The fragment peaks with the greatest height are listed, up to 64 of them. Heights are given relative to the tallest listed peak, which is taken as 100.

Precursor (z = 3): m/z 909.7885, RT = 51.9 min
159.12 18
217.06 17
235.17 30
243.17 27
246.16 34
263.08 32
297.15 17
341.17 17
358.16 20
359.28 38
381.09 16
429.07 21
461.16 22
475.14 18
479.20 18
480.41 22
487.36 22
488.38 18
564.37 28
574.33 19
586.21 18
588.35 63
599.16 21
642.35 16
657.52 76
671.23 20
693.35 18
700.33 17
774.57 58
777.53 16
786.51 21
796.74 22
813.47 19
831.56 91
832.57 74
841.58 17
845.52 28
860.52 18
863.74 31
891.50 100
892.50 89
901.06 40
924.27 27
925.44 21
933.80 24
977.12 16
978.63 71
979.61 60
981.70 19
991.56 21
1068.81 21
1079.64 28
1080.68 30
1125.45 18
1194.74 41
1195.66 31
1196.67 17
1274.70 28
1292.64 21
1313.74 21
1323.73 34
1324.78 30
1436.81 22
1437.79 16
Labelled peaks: 831.56 = y7, 978.63 = y8, 588.35 = y5, 774.57 = y6, 1194.74 = y10, 359.28 = y3, 1323.73 = y11, 246.16 = y2, 263.08 = b2, 1195.66 = y10 isotope, 863.74 = b8, 235.17 = a2, 1324.78 = y11 isotope, 1079.64 = y9, 564.37 = a5, 845.52 = b8-H2O, 487.36 = y4, 1436.81 = y12, 991.56 = b9, 1068.81 = y19^2, 574.33 = b5-H2O, 813.47 = y7-H2O, 159.12 = imm(W), 479.20 = b4, 693.35 = b6, 1125.45 = y20^2, 1437.79 = y12 isotope
Potential peptides:
1. VYDTITGIQNGELEDTFGWTQIVK: very strong
Modified residues: none | Matched intensity: 45% | Cleavages seen: 17 of 23 | Protein: Branched-chain-amino-acid aminotransferase (Ccel_1877, B8I382) | Protein's organism: Ruminiclostridium cellulolyticum | Observed mass: 2726.344 Da | Residues the ladder does not order: V1-Y2, D3-T4, G7-I8, N10-E12, V23-K24

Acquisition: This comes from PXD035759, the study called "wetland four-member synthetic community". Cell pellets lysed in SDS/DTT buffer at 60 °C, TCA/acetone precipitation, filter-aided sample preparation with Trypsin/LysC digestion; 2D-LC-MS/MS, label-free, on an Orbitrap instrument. Digested with trypsin. How were the spectra acquired? On LTQ Orbitrap Elite, using HCD. Low-resolution MS/MS; allow 0.5 m/z on fragment masses.